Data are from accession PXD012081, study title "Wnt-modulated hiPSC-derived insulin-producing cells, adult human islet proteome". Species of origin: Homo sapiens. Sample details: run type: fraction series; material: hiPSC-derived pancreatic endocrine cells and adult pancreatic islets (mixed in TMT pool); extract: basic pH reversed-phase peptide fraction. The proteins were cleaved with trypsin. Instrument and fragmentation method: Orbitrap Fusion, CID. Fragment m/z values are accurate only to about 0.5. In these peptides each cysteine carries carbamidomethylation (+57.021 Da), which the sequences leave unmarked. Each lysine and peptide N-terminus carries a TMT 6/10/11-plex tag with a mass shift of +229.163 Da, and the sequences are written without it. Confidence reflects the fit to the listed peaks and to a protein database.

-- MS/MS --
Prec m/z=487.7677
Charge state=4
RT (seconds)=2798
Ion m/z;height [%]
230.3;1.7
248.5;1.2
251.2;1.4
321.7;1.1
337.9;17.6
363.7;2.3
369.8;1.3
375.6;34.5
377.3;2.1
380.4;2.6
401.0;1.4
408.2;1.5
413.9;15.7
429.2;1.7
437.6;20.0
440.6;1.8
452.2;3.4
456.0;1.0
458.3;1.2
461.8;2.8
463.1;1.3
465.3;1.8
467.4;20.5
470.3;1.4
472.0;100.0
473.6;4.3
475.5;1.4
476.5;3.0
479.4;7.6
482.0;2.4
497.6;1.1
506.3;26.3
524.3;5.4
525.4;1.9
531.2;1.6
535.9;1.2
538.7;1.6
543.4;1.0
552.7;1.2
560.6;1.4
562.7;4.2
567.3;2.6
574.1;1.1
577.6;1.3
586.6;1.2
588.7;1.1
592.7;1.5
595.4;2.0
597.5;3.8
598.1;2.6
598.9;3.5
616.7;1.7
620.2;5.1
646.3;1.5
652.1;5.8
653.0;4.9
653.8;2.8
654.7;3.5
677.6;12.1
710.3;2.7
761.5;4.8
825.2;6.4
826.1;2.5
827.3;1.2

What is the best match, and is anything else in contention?
M[+15.9949]FADDLHNLNKR 0.99

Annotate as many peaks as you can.
y6+++ = 337.9; y7+++ = 375.6; b1+ = 377.3; y4++ = 380.4; y8+++ = 413.9; y5++ = 437.6; b2-H2O+ or y6++ = 506.3; b2+ = 524.3; b2+ 13C = 525.4; a3+ = 567.3; y9++ = 677.6; b4+ = 710.3; b5+ = 825.2; b5+ 13C = 826.1

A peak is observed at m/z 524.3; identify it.
m/z 524.3 is identified as b2+, representing the first 2 residues (MF), charge 1+.

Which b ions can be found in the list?
b1, b2, b4 and b5.

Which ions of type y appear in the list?
y4, y5, y6, y7, y8 and y9.

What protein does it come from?
Large ribosomal subunit protein mL51 (MRPL51, Q4U2R6), residues 102 to 113.